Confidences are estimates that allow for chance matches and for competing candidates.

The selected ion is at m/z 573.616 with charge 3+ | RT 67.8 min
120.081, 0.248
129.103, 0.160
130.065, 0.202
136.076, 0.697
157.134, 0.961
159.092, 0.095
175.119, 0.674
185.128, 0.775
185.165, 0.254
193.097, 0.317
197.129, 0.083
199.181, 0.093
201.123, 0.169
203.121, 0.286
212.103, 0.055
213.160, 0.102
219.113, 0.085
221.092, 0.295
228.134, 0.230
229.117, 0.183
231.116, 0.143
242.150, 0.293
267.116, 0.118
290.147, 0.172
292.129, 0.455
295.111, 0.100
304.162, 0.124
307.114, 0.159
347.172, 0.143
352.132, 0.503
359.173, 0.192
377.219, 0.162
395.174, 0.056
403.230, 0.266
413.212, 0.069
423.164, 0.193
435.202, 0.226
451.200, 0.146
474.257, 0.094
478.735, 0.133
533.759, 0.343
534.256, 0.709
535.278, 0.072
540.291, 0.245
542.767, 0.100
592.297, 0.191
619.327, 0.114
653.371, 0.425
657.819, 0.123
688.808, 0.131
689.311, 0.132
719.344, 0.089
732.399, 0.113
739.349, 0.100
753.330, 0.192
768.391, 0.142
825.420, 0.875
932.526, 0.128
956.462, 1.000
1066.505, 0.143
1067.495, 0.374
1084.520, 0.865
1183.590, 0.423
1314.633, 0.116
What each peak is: 175.119 y1+, 290.147 y2+, 403.230 y3+, 540.291 y4+, 653.371 y5+, 825.420 y7+, 413.212 y7++, 956.462 y8+, 478.735 y8++, 1084.520 y9+, 542.767 y9++, 1183.590 y10+, 592.297 y10++, 1314.633 y11+, 657.819 y11++, 739.349 y12++, 185.128 b2+, 242.150 b3+, 1066.505 y9-H2O+, 1067.495 y9-NH3+, 533.759 y9-H2O++, 534.256 y9-NH3++, 157.134 a2+, 193.097 int(GY-CO), 201.123 int(DL-CO), 203.121 int(MV-CO), 221.092 int(GY), 228.134 int(VQ), 229.117 int(DL), 231.116 int(MV), 267.116 int(YM-CO), 292.129 int(AGY), 295.111 int(YM), 352.132 int(GYM), 359.173 int(MVQ), 451.200 int(GYMV), 136.076 immonium Y
Rank 1: IAGYMVQMGDLHLDR
Chance of being right: 99%
PTMs: none; Chemical formula: C74H119N21O22S2; Share of listed intensity explained: 78%; Backbone bonds with an ion: 12 of 14; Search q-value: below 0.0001; Neutral mass: 1717.826 Da; Residues whose order the peaks leave open: I1-A2, G9-D10

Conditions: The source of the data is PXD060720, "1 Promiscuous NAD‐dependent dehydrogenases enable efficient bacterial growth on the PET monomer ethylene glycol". In terms of species, the sample is from Paracoccus denitrificans SD1. Proteolytic enzyme: trypsin. Setup: Orbitrap Exploris 480, HCD.